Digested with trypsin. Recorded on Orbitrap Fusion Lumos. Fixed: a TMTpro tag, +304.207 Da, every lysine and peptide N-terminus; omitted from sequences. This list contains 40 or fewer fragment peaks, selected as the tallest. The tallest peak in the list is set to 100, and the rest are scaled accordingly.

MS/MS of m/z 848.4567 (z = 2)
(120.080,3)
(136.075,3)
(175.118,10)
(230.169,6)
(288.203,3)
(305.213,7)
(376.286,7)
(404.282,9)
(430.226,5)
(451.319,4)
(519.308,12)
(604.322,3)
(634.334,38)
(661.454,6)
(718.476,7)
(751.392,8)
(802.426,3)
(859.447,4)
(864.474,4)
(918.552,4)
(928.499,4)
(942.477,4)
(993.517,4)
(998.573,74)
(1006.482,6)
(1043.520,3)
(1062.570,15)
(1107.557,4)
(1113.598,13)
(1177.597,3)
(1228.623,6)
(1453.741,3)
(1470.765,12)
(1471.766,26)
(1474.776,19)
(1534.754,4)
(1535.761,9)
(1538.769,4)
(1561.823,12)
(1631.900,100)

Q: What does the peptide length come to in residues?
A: 13 amino acid residues.

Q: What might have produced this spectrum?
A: VDDPAGM(ox)LLAAFR (0.99)

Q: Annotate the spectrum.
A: Imm-F 120.08, y(1) 175.12, cleaved tag 305.21, a(1) 376.29, b(1) 404.28, b(2) 519.31, b(3) 634.33, b(5) 802.43, b(6) 859.45, b(7)-CH4SO 942.48, y(10)-CH4SO 998.57, b(7) 1006.48, y(10) 1062.57, y(11)-CH4SO 1113.60, y(11) 1177.60, y(12)-CH4SO 1228.62